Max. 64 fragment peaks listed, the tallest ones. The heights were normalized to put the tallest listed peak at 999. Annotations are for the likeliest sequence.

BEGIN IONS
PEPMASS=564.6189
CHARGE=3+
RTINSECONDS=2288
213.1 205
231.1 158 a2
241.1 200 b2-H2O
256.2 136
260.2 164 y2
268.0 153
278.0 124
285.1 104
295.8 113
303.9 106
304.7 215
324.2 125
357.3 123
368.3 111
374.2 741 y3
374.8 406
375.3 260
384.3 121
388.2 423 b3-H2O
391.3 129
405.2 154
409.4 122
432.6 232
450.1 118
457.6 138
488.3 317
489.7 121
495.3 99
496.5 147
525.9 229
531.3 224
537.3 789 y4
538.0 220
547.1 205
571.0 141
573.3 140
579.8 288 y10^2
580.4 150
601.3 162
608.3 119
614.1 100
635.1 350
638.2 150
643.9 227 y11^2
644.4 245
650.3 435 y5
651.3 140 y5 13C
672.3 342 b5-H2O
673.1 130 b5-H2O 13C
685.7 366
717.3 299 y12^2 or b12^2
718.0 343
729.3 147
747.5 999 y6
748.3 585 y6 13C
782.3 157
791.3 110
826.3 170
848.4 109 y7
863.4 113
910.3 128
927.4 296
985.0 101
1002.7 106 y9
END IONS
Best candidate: EEM[Oxidation]QRPGTPLYNIK
Confidence: 0.99
Modified residues: oxidation on M3
Error: +0.0 ppm
Intensity explained: 43%
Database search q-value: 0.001
Termini: one end was not made by the enzyme

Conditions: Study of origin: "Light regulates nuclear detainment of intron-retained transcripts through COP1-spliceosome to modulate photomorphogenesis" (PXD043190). The sample analysed here came from Arabidopsis thaliana. Conditions of this sample: genotype: DCS6 overexpression (YFP tag); treatment: immunoprecipitation bait DCS6 (YFP tag). Digestion protease: trypsin. Acquired on Orbitrap Fusion with HCD. Fragment masses are of low resolution, good to about 0.5 m/z.